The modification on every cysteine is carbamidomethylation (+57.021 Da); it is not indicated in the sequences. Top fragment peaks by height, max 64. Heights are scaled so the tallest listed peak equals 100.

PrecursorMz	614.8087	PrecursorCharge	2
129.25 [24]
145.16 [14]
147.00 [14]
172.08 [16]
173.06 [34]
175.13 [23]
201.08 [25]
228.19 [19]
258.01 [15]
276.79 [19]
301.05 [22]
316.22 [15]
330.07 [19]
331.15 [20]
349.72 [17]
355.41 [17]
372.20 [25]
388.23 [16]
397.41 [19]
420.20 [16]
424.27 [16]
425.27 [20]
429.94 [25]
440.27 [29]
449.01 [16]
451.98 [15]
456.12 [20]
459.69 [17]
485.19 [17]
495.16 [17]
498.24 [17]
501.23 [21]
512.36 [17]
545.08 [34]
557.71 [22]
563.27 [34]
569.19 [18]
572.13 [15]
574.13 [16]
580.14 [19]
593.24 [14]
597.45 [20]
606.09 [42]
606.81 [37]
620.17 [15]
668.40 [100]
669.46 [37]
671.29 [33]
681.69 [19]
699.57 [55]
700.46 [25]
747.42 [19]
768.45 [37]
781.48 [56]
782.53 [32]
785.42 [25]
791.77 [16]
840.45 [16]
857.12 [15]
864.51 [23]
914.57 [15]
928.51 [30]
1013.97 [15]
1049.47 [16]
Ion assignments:
172.08,b2
175.13,y1
301.05,b3
420.20,a4
425.27,y3
512.36,y4
606.09,p-H2O^2
668.40,y6
669.46,y6 isotope
781.48,y7
782.53,y7 isotope
928.51,y8
Interpretation: NGEM[+15.9949]LGVSHLR
Match confidence: 99%
Modified residues: oxidation on M4; Calculated mass: 1227.6030 Da; Share of listed intensity explained: 27%; Backbone bonds with an ion: 7 of 10; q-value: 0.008

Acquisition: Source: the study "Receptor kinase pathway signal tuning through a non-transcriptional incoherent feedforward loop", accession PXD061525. The sample analysed here came from Arabidopsis thaliana. The study asks how CLE45 peptide signalling through the receptor kinase BAM3 regulates its downstream effector MAKR5 in Arabidopsis vascular development. MAKR5-GFP was immunoprecipitated from wild-type or bam3-2 backgrounds after mock or CLE45 treatment in three experiments (roots, seedlings, VISUAL-assay cotyledons). Interactors and MAKR5 phosphorylation were analysed by LC-MS/MS. The sample: treatment: CLE45 peptide; material: roots; dose: 20 nM; time: 3 h treatment; extract: anti-GFP immunoprecipitate, gel lane 15-250 kDa. The sample was digested using trypsin. The experiment used Orbitrap Fusion as its mass spectrometer. Fragment masses are of low resolution, good to about 0.5 m/z.